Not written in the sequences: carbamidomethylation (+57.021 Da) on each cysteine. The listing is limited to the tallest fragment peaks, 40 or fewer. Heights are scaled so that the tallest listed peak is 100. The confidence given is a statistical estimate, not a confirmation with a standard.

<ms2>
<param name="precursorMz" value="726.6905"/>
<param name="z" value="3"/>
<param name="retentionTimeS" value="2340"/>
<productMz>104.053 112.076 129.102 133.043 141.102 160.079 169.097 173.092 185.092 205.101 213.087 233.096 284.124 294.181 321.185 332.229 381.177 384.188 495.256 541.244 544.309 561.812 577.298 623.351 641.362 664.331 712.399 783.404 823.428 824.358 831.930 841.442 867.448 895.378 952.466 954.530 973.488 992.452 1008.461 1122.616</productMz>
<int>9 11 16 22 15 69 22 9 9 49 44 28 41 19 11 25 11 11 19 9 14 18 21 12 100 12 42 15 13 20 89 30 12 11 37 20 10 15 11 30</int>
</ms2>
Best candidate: MTPDAPPVSCPALEAPPDGKK (very high, 99%)
Modified residues: only the fixed ones
Elemental formula: C94H152N24O31S2
Precursor mass error: -0.0 ppm
Matched intensity: 79%
Cleavages seen: 11 of 20
Measured neutral mass: 2177.050 Da
Residues the ladder does not order: M1-T2, P3-D4, P7-C10, P11-A12, P17-D18, G19-K21
Fragment annotation: 332.229 is y3+, 544.309 is y5+, 641.362 is y6+, 321.185 is y6++, 712.399 is y7+, 841.442 is y8+, 954.530 is y9+, 1122.616 is y11+, 561.812 is y11++, 783.404 is y15++, 831.930 is y16++, 867.448 is y17++, 973.488 is y19++, 233.096 is b2+, 129.102 is y1-H2O+, 623.351 is y6-H2O+, 823.428 is y8-H2O+, 205.101 is a2+, 141.102 is internal AP-CO, 169.097 is internal AP, 185.092 is internal PD-CO, 213.087 is internal PD, 284.124 is internal PDA, 294.181 is internal PPV, 381.177 is internal PDAP, 495.256 is internal PPDGK, 541.244 is internal PPVSC, 577.298 is internal PDAPPV, 104.053 is imm(M), 133.043 is imm(C(cam))

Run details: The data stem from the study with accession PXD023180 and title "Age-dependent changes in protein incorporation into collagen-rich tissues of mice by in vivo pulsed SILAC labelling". Sample organism: Mus musculus. Sample details: treatment: pulsed SILAC heavy lysine diet. Proteolytic enzyme: trypsin. Fragmentation type: HCD.